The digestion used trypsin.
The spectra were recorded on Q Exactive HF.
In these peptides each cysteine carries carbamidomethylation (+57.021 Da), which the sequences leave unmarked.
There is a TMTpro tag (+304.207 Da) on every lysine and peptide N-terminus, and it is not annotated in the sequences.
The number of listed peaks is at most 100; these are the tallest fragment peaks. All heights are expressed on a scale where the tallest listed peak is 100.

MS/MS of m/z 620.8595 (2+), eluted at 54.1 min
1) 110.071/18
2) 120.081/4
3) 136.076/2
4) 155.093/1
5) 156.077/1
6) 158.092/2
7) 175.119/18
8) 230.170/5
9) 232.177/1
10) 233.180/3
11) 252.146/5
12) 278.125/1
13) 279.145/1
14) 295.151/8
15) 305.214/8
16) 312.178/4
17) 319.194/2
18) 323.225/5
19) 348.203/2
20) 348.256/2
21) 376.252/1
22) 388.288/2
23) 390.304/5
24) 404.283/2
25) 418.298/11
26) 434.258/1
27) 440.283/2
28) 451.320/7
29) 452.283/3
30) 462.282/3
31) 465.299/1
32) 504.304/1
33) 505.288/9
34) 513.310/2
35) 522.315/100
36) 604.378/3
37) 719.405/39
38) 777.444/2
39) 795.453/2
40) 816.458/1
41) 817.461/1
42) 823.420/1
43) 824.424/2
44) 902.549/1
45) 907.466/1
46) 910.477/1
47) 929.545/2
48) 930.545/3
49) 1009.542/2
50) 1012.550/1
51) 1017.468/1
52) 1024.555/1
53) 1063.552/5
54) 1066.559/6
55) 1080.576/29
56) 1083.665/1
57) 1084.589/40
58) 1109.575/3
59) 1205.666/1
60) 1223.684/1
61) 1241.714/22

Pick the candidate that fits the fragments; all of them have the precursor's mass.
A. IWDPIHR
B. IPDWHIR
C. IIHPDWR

IWDPIHR, choice A. Ion types: b and y; matched: 9 for A, 4 for B and 3 for C.

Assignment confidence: secure
Marked peaks: 110.07 (immonium H); 158.09 (y1-NH3); 175.12 (y1); 295.15 (y2-NH3); 305.21 (whole tag); 312.18 (y2); 348.20 (internal-PIH); 390.30 (a1); 418.30 (b1); 504.30 (y4-H2O); 505.29 (y4-NH3); 522.32 (y4); 604.38 (b2); 719.41 (b3); 816.46 (b4); 817.46 (b4 M+1); 823.42 (y6); 929.55 (b5)